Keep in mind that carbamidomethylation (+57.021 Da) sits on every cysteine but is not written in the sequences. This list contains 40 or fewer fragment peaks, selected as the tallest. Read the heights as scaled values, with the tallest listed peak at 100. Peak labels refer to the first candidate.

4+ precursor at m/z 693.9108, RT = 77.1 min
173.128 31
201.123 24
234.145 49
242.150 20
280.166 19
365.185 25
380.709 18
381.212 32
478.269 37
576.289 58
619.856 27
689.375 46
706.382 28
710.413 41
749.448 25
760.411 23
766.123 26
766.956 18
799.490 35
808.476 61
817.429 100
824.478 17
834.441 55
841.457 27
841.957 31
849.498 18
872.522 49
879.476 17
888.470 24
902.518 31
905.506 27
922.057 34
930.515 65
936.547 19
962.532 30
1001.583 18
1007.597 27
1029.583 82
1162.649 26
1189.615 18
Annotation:
234.145  y2
365.185  y3
478.269  y4
706.382  y6
834.441  y7
962.532  y8
1162.649  y10
808.476  y15++
872.522  y16++
922.057  y17++
576.289  b6
689.375  b7
760.411  b8
380.709  b8++
817.429  b9
930.515  b10
1029.583  b11
749.448  b16++
849.498  b18++
902.518  a10
1001.583  a11
173.128  internal-LS-CO
201.123  internal-LS
242.150  internal-QL
Peptide: RGAAYGIAGIVKGLGILSLKQLDIMSK, probability 0.99
Precursor error: +1.6 ppm | Explained intensity: 70% | Taxon: Drosophila melanogaster | Measured neutral mass: 2771.614 Da | Residues whose order the peaks leave open: R1-G6, G13-I16, L22-D23, S26-K27

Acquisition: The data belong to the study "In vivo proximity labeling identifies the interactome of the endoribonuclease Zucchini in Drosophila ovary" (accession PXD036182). The sample was sourced from Drosophila melanogaster. The sample: material: ovary; genotype: transgenic Zucchini-TurboID; treatment: bait: Zucchini-TurboID; extract: streptavidin-enriched biotinylated peptides. Peptides were produced with trypsin as the protease. Tandem mass spectra were obtained on Orbitrap Eclipse by means of HCD fragmentation.